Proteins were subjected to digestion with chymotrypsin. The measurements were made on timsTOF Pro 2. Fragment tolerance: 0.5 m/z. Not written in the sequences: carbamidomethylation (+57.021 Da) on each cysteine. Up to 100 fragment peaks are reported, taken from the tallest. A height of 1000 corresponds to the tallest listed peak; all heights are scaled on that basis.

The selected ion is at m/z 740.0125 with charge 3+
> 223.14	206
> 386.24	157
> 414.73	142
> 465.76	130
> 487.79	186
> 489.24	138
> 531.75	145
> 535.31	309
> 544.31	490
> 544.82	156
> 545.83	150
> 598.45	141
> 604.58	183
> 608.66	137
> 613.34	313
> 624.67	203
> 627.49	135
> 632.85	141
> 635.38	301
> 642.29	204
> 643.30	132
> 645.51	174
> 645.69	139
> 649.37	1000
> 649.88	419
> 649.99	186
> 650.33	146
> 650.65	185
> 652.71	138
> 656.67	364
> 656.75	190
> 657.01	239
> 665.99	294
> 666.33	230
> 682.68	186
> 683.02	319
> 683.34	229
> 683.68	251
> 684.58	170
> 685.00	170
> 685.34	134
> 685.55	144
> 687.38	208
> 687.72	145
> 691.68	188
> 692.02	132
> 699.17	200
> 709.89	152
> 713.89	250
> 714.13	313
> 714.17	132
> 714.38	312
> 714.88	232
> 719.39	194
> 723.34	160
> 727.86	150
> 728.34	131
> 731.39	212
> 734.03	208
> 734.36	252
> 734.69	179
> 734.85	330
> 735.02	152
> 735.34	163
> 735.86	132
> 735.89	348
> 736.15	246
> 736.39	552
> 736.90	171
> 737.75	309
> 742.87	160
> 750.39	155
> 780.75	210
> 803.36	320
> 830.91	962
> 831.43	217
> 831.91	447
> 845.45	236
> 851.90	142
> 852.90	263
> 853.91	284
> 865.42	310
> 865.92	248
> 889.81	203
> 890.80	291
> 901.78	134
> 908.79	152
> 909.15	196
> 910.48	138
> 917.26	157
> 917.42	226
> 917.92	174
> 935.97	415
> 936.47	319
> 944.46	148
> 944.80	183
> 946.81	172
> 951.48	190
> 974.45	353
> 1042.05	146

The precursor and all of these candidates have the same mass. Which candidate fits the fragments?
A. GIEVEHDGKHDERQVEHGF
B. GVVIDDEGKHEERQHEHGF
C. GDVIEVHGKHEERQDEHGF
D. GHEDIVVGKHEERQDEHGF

Which one? C, GDVIEVHGKHEERQDEHGF. How many b and y ions match? 9 for A, 5 for B, 14 for C and 10 for D.

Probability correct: 0.99
Fragment matches:
223.14: y2
489.24: y4
613.34: b6
642.29: y10++
649.88: y16+++
683.02: y17+++
734.85: y12++
750.39: b7
803.36: y13++
852.90: y14++
865.42: b15++
917.42: y15++ or b9-H2O
974.45: y16++